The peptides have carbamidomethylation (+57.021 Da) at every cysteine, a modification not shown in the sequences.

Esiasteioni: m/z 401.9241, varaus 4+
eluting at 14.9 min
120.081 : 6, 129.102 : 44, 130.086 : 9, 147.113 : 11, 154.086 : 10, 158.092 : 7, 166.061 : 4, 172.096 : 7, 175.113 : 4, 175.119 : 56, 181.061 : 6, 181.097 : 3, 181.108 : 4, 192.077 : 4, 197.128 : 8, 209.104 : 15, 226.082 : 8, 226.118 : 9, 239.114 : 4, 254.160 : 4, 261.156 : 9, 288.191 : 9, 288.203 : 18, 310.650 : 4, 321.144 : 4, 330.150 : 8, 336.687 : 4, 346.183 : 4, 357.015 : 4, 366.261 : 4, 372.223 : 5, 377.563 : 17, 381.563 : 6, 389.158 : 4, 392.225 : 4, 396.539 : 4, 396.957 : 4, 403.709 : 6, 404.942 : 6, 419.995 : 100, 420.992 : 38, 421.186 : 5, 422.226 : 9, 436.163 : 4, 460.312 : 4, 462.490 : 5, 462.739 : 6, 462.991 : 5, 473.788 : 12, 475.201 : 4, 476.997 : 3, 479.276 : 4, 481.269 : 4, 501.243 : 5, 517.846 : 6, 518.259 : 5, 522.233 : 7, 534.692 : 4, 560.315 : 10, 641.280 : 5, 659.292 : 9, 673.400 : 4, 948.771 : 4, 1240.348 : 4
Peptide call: (pyro)-QNNNHFAHHTCNK [90%]
Modified residues: cyclisation to pyroglutamate on the N-terminus | Formula: C66H93N25O21S | Calculated monoisotopic mass: 1603.6699 Da | Error: -1.6 ppm | Backbone bonds with an ion: 6 of 12 | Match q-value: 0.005 | Observed mass: 1603.667 Da
Peak identities:
120.081 : 6 <immonium F>, 129.102 : 44 <y(1)-H2O+>, 130.086 : 9 <y(1)-NH3+>, 147.113 : 11 <y(1)+>, 154.086 : 10 <unknown>, 158.092 : 7 <unknown>, 166.061 : 4 <unknown>, 172.096 : 7 <unknown>, 175.113 : 4 <unknown>, 175.119 : 56 <unknown>, 181.061 : 6 <unknown>, 181.097 : 3 <unknown>, 181.108 : 4 <unknown>, 192.077 : 4 <unknown>, 197.128 : 8 <unknown>, 209.104 : 15 <unknown>, 226.082 : 8 <b(2)+>, 226.118 : 9 <unknown>, 239.114 : 4 <unknown>, 254.160 : 4 <unknown>, 261.156 : 9 <y(2)+>, 288.191 : 9 <unknown>, 288.203 : 18 <unknown>, 310.650 : 4 <unknown>, 321.144 : 4 <y(5)-H2O++>, 330.150 : 8 <y(5)++>, 336.687 : 4 <unknown>, 346.183 : 4 <unknown>, 357.015 : 4 <unknown>, 366.261 : 4 <unknown>, 372.223 : 5 <unknown>, 377.563 : 17 <unknown>, 381.563 : 6 <unknown>, 389.158 : 4 <unknown>, 392.225 : 4 <unknown>, 396.539 : 4 <unknown>, 396.957 : 4 <unknown>, 403.709 : 6 <unknown>, 404.942 : 6 <unknown>, 419.995 : 100 <unknown>, 420.992 : 38 <unknown>, 421.186 : 5 <y(3)+>, 422.226 : 9 <unknown>, 436.163 : 4 <unknown>, 460.312 : 4 <unknown>, 462.490 : 5 <unknown>, 462.739 : 6 <unknown>, 462.991 : 5 <unknown>, 473.788 : 12 <unknown>, 475.201 : 4 <unknown>, 476.997 : 3 <unknown>, 479.276 : 4 <unknown>, 481.269 : 4 <unknown>, 501.243 : 5 <unknown>, 517.846 : 6 <unknown>, 518.259 : 5 <unknown>, 522.233 : 7 <y(4)+>, 534.692 : 4 <unknown>, 560.315 : 10 <unknown>, 641.280 : 5 <y(5)-H2O+>, 659.292 : 9 <y(5)+>, 673.400 : 4 <unknown>, 948.771 : 4 <unknown>, 1240.348 : 4 <unknown>

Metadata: Proteolysis was carried out with trypsin. Analysis was carried out on Q Exactive.